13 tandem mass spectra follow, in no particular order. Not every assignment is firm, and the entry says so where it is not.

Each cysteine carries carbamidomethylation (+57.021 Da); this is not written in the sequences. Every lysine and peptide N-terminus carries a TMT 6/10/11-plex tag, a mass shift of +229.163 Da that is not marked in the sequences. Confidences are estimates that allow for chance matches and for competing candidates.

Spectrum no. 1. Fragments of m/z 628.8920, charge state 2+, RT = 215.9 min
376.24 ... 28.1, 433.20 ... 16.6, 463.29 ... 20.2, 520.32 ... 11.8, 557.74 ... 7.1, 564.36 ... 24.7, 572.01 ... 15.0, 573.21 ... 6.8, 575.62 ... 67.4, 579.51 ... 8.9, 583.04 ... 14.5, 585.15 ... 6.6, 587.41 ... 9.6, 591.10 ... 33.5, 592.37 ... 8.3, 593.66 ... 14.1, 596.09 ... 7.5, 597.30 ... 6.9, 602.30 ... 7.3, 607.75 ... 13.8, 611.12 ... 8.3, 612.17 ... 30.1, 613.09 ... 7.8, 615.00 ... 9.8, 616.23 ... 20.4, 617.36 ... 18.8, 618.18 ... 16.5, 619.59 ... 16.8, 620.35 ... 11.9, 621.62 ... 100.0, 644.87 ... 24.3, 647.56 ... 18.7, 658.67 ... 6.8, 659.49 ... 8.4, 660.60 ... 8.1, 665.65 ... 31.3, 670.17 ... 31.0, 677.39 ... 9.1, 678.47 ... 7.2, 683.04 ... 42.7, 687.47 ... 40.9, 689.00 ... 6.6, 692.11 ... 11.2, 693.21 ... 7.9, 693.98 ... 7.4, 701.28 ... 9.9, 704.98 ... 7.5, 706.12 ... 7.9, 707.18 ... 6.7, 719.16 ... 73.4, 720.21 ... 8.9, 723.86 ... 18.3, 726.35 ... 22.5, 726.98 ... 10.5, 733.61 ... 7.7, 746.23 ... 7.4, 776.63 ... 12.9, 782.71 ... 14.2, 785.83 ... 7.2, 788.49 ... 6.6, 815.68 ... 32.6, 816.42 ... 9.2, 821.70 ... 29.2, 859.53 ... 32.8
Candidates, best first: unknown

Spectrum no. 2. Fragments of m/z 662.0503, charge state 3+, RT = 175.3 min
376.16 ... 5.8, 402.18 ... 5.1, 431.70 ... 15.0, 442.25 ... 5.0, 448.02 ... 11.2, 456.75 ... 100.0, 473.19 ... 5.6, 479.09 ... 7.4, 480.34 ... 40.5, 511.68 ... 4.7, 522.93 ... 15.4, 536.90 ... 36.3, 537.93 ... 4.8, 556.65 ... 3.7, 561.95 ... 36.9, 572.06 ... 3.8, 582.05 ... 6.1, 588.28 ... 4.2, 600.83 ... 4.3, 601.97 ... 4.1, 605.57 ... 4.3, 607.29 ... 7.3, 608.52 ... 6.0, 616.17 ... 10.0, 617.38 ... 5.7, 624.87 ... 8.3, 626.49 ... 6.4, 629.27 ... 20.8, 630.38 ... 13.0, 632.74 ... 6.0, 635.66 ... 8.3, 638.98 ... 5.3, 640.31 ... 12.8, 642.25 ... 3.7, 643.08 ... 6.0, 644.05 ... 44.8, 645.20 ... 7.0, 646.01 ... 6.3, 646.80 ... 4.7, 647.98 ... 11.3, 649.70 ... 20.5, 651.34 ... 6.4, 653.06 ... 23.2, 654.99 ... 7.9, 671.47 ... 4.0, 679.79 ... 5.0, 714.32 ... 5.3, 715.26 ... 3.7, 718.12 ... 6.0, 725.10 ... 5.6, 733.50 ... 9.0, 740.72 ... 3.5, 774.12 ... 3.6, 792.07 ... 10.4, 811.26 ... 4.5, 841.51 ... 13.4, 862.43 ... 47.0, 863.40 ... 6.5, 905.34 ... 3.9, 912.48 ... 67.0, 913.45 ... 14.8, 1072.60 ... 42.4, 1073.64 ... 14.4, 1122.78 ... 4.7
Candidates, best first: no peptide assigned

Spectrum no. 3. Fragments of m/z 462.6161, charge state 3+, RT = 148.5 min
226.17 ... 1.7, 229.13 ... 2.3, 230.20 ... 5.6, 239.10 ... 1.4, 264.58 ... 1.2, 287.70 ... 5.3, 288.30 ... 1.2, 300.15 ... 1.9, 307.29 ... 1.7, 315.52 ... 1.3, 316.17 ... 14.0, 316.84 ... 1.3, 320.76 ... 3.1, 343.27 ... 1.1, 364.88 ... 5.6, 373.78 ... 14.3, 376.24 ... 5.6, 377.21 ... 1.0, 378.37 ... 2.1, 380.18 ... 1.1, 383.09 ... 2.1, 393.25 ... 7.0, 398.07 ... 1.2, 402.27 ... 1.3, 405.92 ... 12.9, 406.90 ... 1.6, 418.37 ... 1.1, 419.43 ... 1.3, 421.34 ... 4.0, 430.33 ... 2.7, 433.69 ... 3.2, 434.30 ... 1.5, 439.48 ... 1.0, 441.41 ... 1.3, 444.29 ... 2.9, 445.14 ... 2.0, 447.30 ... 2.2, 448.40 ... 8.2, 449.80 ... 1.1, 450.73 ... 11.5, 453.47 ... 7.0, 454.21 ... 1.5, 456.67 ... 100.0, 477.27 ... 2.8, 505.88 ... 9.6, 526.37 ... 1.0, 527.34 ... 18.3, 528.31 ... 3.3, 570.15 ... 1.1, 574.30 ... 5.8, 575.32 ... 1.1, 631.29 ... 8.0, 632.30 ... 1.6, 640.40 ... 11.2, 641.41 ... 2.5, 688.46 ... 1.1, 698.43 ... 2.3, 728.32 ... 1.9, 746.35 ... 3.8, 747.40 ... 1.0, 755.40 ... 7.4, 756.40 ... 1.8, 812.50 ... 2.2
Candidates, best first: unidentified

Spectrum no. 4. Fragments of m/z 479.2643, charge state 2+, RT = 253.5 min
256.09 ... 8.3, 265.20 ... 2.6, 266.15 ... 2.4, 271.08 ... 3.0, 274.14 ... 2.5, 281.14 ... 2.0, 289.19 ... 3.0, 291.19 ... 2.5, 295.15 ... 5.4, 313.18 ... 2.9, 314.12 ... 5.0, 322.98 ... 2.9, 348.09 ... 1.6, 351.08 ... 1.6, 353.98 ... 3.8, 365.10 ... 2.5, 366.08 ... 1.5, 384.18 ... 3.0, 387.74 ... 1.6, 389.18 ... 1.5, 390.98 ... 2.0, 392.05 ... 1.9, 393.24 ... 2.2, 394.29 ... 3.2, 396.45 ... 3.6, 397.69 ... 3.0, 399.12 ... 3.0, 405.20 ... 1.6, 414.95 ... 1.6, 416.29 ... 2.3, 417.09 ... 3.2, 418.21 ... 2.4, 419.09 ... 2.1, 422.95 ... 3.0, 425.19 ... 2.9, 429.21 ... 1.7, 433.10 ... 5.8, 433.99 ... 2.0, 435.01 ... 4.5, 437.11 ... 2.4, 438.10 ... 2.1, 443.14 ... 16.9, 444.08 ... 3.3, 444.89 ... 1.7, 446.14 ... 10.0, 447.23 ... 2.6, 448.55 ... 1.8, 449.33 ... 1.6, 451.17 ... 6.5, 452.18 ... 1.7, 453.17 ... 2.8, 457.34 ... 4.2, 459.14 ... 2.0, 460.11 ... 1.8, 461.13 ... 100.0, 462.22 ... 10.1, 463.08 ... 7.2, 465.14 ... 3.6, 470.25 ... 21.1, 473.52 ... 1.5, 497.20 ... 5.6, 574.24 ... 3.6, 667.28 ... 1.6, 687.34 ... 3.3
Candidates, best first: unassigned

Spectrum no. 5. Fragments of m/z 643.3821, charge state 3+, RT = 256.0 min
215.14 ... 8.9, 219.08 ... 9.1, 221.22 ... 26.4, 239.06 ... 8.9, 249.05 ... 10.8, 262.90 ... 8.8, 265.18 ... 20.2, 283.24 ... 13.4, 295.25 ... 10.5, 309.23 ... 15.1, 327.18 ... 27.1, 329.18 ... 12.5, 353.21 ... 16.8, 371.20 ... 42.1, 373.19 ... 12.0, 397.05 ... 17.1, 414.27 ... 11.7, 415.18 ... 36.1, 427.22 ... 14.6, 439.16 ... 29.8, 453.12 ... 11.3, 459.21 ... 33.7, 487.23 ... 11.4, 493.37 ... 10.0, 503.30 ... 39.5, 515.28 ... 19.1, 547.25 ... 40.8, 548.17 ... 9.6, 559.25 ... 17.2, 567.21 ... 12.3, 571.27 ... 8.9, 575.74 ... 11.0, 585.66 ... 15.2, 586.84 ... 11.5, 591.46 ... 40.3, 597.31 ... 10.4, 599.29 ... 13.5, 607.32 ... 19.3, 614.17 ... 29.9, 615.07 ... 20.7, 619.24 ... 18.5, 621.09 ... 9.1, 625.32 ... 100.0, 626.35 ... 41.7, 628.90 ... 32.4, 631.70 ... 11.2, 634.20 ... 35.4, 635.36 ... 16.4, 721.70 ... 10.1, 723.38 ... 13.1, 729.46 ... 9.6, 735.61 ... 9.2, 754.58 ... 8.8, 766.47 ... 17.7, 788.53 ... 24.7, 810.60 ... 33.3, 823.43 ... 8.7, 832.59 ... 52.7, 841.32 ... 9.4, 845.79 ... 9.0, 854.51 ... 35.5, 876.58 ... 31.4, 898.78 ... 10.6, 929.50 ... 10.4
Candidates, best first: unknown

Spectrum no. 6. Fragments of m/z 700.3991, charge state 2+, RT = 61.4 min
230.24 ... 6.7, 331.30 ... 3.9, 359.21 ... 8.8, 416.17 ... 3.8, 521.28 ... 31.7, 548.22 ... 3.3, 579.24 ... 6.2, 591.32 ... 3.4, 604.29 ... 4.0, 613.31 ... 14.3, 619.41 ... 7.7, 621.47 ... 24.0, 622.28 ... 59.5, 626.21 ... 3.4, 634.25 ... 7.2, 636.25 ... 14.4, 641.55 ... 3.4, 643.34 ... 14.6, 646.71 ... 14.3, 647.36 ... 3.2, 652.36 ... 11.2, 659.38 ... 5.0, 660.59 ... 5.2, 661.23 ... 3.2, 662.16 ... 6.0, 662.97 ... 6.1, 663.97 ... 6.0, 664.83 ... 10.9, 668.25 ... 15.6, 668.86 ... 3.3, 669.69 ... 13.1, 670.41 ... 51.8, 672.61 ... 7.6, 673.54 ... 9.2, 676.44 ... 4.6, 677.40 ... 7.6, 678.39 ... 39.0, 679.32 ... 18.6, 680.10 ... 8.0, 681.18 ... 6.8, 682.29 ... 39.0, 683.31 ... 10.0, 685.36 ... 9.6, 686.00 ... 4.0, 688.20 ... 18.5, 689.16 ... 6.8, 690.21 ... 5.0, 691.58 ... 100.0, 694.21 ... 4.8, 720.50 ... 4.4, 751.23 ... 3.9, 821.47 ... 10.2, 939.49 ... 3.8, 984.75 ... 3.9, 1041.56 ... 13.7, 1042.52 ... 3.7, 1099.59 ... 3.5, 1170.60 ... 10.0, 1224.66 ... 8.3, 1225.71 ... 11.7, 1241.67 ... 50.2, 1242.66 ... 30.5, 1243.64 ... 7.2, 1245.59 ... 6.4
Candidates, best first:
* EGYTTSKR | 0.85
Ion assignments: 331.30 is a1, 359.21 is b1, 416.17 is b2, 521.28 is y7++, 579.24 is b3, 613.31 is b7++, 619.41 is y3, 652.36 is a4, 691.58 is precursor-H2O++, 720.50 is y4, 821.47 is y5, 1041.56 is y7, 1042.52 is y7 isotope, 1225.71 is b7

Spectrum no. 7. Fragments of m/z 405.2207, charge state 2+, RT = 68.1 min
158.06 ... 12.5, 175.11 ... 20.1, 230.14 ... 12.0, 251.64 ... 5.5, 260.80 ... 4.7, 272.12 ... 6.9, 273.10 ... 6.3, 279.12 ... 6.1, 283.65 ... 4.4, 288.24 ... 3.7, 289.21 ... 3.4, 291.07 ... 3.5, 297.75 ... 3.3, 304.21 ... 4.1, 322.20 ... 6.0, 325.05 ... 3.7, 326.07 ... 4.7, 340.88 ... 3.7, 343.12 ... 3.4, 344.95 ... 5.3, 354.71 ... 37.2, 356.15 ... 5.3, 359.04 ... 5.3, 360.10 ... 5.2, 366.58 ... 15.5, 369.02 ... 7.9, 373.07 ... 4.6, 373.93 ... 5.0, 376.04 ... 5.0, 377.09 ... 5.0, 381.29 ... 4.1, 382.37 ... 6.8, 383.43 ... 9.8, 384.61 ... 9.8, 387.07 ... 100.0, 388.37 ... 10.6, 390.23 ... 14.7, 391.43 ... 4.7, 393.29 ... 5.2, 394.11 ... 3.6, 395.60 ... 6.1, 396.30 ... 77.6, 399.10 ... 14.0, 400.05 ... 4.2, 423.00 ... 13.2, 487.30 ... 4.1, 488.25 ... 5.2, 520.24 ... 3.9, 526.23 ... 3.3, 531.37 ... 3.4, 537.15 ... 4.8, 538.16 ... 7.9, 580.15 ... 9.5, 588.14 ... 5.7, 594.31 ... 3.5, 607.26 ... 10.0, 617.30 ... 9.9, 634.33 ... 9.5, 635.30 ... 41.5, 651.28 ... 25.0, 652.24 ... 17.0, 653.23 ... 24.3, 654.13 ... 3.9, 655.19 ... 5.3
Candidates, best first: none found

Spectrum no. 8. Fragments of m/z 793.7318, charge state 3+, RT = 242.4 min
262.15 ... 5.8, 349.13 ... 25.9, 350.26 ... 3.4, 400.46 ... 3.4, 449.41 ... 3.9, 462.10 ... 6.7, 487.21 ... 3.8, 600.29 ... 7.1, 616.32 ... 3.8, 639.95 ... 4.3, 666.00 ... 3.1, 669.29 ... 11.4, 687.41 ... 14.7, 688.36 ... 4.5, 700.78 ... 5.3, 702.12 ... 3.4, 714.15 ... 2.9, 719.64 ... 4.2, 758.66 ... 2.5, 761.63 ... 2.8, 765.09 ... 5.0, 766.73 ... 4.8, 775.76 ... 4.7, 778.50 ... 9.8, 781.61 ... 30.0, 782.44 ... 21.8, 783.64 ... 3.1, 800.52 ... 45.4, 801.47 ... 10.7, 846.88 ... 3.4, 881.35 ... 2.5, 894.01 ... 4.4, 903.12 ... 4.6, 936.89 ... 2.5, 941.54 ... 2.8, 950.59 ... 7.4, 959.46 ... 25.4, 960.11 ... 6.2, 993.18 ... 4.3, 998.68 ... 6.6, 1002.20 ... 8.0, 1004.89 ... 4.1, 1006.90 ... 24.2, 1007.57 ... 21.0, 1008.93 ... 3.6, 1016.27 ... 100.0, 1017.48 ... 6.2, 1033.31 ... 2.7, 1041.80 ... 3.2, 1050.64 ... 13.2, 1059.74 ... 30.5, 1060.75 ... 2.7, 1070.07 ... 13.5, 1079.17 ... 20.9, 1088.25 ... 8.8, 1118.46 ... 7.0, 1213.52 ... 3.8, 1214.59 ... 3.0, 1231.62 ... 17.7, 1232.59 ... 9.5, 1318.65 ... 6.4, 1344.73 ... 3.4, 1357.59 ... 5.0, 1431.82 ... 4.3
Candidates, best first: no peptide assigned

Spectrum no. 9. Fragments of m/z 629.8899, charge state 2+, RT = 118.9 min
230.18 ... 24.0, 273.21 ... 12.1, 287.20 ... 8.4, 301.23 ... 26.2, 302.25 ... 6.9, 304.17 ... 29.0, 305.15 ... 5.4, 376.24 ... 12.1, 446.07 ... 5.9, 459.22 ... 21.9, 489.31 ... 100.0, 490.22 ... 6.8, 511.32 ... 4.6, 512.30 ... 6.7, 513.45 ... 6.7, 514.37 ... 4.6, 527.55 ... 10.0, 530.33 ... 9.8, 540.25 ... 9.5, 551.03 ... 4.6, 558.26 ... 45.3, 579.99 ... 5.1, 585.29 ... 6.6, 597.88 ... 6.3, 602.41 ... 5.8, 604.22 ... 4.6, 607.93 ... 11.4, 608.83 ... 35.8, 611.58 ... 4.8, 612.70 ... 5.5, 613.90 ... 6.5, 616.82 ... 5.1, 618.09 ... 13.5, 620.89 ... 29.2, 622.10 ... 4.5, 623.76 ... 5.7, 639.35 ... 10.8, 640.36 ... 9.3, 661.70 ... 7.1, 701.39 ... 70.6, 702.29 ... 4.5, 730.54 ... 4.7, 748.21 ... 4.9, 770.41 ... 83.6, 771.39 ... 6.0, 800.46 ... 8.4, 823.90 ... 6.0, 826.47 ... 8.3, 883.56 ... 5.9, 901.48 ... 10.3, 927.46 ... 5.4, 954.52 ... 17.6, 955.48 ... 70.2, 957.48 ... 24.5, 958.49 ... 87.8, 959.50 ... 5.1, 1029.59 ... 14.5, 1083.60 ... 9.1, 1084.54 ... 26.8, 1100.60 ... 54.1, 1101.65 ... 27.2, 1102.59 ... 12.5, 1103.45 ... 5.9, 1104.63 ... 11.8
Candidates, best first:
* GATVPDLK | 0.95
Ion assignments: 287.20 is b1, 376.24 is y1, 459.22 is b3, 489.31 is y2, 490.22 is y2 isotope, 530.33 is a4, 540.25 is b4-H2O, 558.26 is b4, 604.22 is y3, 620.89 is precursor-H2O++, 701.39 is y4, 702.29 is y4 isotope, 770.41 is b6, 771.39 is b6 isotope, 800.46 is y5, 901.48 is y6, 954.52 is y7-H2O, 955.48 is y7-NH3

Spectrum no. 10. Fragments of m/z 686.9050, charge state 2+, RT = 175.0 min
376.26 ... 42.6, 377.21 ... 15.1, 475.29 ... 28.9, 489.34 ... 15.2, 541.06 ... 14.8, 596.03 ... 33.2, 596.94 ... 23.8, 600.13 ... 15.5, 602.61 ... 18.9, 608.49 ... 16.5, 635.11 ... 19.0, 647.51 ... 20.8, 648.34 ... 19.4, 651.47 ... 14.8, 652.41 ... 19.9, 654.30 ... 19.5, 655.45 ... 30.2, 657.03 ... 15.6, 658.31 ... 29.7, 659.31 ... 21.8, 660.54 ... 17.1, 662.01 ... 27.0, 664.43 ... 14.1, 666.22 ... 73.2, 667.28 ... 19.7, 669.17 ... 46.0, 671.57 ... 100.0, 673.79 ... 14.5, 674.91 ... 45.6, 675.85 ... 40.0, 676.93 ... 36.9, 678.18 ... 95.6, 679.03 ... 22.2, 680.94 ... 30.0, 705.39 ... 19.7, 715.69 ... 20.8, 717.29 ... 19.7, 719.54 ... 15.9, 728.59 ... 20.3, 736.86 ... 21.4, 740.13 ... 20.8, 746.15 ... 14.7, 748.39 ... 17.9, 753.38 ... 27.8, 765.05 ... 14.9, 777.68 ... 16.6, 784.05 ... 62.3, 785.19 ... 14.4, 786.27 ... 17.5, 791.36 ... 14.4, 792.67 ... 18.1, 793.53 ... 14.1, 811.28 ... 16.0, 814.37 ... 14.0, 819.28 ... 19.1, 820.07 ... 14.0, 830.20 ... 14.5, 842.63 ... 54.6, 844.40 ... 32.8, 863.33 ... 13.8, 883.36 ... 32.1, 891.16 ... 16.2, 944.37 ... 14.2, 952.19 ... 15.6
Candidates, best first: no peptide assigned

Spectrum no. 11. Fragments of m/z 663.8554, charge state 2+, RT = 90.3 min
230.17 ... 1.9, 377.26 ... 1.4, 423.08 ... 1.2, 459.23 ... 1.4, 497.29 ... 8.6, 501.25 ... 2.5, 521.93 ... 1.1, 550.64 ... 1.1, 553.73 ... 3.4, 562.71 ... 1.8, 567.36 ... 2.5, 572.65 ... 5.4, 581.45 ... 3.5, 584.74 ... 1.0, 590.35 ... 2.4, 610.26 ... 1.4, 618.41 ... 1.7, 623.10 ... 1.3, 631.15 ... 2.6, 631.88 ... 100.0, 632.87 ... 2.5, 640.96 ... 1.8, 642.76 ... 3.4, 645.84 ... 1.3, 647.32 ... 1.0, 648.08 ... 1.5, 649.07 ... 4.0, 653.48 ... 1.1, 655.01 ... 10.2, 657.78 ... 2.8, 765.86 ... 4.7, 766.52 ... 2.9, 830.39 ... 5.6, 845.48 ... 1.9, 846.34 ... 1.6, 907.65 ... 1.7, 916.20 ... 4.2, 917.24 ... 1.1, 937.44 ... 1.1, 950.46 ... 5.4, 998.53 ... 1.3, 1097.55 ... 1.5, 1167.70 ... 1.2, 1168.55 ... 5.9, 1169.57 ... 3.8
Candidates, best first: no confident match

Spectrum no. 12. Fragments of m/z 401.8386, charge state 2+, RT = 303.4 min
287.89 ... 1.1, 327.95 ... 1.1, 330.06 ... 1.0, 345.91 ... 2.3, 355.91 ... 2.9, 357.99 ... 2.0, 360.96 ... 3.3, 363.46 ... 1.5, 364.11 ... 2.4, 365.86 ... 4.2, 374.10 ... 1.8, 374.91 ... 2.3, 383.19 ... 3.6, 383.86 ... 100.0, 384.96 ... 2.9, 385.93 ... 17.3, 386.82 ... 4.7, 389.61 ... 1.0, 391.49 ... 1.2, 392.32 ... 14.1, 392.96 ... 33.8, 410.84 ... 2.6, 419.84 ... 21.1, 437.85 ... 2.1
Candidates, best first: unknown

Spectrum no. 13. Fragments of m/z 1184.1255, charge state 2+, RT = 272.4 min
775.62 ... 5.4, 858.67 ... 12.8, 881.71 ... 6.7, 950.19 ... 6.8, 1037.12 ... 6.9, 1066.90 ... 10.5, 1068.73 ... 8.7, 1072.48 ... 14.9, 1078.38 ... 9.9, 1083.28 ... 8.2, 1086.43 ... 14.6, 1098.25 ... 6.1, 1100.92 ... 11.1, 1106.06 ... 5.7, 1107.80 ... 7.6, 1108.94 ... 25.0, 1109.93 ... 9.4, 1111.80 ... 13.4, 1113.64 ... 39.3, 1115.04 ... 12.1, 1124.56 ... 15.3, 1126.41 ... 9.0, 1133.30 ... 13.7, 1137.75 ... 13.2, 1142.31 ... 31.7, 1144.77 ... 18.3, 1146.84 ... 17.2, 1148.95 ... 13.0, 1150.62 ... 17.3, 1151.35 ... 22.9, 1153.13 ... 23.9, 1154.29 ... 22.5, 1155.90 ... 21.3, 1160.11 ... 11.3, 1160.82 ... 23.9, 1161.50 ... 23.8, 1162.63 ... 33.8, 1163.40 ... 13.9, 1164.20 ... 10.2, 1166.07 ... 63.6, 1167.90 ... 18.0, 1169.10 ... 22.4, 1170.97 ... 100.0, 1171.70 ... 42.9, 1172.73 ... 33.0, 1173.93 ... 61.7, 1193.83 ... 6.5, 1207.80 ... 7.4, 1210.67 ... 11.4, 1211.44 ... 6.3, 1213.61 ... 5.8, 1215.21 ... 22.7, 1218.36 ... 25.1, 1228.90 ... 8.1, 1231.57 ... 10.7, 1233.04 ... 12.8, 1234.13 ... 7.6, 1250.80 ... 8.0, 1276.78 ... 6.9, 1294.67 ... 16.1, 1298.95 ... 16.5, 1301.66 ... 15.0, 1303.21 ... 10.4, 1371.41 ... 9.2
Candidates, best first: no confident match

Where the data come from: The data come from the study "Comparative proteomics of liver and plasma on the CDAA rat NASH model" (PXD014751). The sample was taken from Rattus norvegicus. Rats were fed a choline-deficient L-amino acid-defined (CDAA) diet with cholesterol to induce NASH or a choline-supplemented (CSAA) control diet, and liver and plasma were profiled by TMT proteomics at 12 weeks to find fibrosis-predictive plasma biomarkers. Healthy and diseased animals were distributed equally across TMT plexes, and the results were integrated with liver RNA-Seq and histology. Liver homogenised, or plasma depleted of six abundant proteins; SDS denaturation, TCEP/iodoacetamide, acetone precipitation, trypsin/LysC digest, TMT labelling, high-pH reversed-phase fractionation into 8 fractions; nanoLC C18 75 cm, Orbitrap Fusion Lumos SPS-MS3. Conditions of this sample: strain: Han Wistar (RjHan:WI); time: 12 weeks on diet; diet: CDAA and CSAA animals mixed in one TMT plex. The proteins were cleaved with trypsin. Which instrument and fragmentation? Orbitrap Fusion Lumos and CID. Fragment masses are of low resolution, good to about 0.5 m/z.